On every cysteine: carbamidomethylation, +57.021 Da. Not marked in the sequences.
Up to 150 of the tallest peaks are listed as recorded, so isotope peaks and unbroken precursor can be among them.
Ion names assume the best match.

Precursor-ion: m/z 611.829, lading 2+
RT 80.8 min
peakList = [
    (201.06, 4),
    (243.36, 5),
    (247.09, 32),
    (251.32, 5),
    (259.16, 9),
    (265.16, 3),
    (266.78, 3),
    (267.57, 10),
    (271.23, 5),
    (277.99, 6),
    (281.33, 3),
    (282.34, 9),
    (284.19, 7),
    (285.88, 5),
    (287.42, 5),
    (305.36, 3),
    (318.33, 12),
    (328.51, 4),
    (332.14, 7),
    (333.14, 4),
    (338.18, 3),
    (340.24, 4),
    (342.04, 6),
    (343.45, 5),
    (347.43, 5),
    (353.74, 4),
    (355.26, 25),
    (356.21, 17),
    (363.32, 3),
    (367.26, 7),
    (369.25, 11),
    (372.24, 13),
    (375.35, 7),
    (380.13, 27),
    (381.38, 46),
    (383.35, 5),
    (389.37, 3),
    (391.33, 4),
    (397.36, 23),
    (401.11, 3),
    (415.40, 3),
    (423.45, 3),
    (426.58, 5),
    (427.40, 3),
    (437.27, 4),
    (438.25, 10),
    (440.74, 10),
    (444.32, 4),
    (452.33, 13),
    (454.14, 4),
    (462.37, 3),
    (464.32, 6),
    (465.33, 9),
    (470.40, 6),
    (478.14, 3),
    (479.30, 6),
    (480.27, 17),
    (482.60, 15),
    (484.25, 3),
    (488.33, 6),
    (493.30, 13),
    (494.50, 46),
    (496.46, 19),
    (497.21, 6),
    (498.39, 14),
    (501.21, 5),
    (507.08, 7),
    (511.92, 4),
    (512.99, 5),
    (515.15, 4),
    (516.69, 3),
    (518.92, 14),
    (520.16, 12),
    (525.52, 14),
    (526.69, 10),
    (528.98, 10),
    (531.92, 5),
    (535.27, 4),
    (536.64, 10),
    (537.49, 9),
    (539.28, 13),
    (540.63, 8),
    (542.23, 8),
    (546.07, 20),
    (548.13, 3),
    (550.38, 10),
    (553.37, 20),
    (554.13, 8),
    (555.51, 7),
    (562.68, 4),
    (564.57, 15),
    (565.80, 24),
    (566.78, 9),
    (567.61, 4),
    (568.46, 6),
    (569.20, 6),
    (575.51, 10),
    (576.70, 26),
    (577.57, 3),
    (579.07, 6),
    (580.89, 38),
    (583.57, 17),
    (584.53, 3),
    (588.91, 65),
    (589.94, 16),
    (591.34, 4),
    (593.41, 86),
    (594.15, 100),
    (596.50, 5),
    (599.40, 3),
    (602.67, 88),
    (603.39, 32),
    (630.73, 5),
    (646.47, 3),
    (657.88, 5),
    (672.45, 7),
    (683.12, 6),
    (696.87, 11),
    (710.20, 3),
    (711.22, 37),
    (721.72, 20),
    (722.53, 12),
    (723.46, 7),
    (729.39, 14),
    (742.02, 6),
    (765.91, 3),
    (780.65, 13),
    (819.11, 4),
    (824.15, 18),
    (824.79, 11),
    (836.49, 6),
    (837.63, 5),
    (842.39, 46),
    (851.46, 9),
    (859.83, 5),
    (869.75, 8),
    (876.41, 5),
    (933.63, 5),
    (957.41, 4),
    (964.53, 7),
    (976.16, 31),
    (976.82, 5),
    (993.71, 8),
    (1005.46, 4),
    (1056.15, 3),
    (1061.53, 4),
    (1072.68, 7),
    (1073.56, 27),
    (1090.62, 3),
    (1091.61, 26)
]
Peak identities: 247.09 = y2, 381.38 = y3, 494.50 = y4, 593.41 = y5, 851.46 = y7, 964.53 = y8, 259.16 = b2, 372.24 = b3, 501.21 = b4, 729.39 = b6, 842.39 = b7, 1091.61 = b9, 1073.56 = b9-H2O, 602.67 = precursor-H2O²⁺
Potential peptides: {"EELEEVIK[+6.0201]DI": 0.99}
Calculated mass: 1221.6436 Da; Intensity explained: 26%; Bonds covered: 8 of 9; Source protein: Proteasome subunit alpha type-5 (Psma5, Q9Z2U1); Taxon: Mus musculus; Order not shown by the fragments: none

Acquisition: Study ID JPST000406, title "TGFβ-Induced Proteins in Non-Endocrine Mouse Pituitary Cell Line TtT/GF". The origin of the sample is Mus musculus. Recorded for this sample: strain: TtT/GF; material: cultured cells; silac mix: vehicle (light) and SB431542 TGFβ receptor I inhibitor (heavy); fraction: fraction 1. Cleaved with trypsin. Mass spectrometer: LTQ Orbitrap. The fragment scans are low resolution (about ±0.5 m/z).